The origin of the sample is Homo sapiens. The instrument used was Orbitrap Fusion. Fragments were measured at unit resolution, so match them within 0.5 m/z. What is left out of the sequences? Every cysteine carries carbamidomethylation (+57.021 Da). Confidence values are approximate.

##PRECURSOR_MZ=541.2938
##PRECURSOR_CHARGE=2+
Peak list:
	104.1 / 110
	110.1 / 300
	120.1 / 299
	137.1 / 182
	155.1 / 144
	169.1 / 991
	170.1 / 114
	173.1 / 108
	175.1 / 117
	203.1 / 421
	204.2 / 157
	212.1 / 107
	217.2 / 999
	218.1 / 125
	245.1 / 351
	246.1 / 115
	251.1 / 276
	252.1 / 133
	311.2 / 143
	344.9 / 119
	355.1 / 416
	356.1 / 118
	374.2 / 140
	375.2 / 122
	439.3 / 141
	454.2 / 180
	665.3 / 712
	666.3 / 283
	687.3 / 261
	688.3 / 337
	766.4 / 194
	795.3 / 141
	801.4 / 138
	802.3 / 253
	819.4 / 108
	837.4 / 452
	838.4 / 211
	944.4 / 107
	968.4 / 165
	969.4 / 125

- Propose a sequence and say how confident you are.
  IMATPEQVGK(+8.01) [99%]

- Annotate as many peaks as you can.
  217.2: a2
665.3: y6
837.4: y8
245.1: b2
666.3: y6 iso1
838.4: y8 iso1
766.4: y7
137.1: y1-18
968.4: y9
155.1: y1
311.2: y3
439.3: y4
969.4: y9 iso1
104.1: immonium M
819.4: y8-18
212.1: y2

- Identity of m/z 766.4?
  The peak at m/z 766.4 comes from y7, that is, the last 7 residues (TPEQVGK), charge 1+.

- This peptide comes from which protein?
  X-ray repair cross-complementing protein 6 (XRCC6, P12956), residues 452 to 461.

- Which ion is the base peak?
  m/z 217.2 is labelled a2, which refers to the first 2 residues (IM), charge 1+, minus CO.